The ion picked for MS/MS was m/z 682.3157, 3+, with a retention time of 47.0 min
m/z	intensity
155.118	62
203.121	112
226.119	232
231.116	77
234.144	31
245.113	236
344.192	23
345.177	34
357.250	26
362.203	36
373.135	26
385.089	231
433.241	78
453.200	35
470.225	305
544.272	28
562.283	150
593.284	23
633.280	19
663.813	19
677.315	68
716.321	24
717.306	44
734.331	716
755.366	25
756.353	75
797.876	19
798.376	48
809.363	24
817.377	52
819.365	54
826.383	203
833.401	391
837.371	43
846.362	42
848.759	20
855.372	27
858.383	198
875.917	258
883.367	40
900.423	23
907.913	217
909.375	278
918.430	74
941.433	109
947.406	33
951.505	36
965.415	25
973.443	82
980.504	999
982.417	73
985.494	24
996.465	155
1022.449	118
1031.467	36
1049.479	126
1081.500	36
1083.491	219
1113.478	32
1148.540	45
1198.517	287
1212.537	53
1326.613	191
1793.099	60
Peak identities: 234.144 -> y2+ +SK, 362.203 -> y3+ +Q, 433.241 -> y4+ +A, 562.283 -> y5+ +E, 677.315 -> y6+ +D, 734.331 -> y7+ +G, 833.401 -> y8+ +V, 996.465 -> y9+ +Y, 1083.491 -> y10+ +S, 1198.517 -> y11+ +D, 1326.613 -> y12+ +K, 663.813 -> y12++, 756.353 -> y14++ +GQ, 858.383 -> y16++ +GM(+15.99), 907.913 -> y17++ +V, 973.443 -> y18++ +M, 231.116 -> b2+ +VM, 1049.479 -> b10+, 1212.537 -> b11+ +Y, 344.192 -> y3-H2O+, 345.177 -> y3-NH3+, 544.272 -> y5-H2O+, 716.321 -> y7-H2O+, 717.306 -> y7-NH3+, 826.383 -> y16-CH4SO++, 875.917 -> y17-CH4SO++, 941.433 -> y18-CH4SO++, 1031.467 -> b10-H2O+, 1148.540 -> b11-CH4SO+, 203.121 -> a2+, 373.135 -> internal-GDEA
What it could be:
1. VMVGM(+15.99)GQKDSYVGDEAQSK, probability 99%
PTMs: oxidation on M5; Calculated monoisotopic mass: 2043.9241 Da; Precursor mass error: +0.6 ppm; Backbone bonds with an ion: 15 of 18; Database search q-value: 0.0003; Measured neutral mass: 2043.925 Da; Termini: one end was not made by the enzyme; Stretches of unproven order: G4-M5, G6-Q7, S18-K19

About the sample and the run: This sample is of Mus musculus origin. Protease used: trypsin. Mass spectrometer used: Q Exactive.